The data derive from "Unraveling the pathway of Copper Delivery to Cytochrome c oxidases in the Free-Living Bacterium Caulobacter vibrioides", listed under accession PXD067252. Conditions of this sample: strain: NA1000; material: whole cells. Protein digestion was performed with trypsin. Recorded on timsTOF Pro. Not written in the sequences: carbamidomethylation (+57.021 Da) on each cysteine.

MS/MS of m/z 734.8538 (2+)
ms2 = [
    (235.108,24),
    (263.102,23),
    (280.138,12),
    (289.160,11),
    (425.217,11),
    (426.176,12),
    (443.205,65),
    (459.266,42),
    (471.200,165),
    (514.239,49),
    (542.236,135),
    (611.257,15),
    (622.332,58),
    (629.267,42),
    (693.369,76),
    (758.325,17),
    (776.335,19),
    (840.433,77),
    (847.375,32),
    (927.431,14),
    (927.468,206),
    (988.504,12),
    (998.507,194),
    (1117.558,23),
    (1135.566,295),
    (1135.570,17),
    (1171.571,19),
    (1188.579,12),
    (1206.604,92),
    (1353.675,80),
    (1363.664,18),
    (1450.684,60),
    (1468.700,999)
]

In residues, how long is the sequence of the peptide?
13 residues.

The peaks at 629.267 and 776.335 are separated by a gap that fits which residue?
Delta = 147.068; match: phenylalanine (F) (residue mass 147.068).

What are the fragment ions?
289.160,y2 +NR
459.266,y4 +GL
622.332,y5 +Y
693.369,y6 +A
840.433,y7 +F
927.468,y8 +S
998.507,y9 +A
1135.566,y10 +H
1206.604,y11 +A
1353.675,y12 +F
263.102,b2 +DF
471.200,b4 +AH
542.236,b5 +A
629.267,b6 +S
776.335,b7 +F
847.375,b8 +A
1117.558,y10-H2O
611.257,b6-H2O
758.325,b7-H2O
235.108,a2
443.205,a4
514.239,a5
1468.700,parent
280.138,internal-AHA

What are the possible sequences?
DFAHASFAYGLNR
Reliability: 0.99
Lower-ranked matches: -

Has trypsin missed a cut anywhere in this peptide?
It has none.

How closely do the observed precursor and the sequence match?
Theoretical m/z = 734.8520, thus error = +2.4 ppm.

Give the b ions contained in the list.
b2, b4, b5, b6, b7 and b8.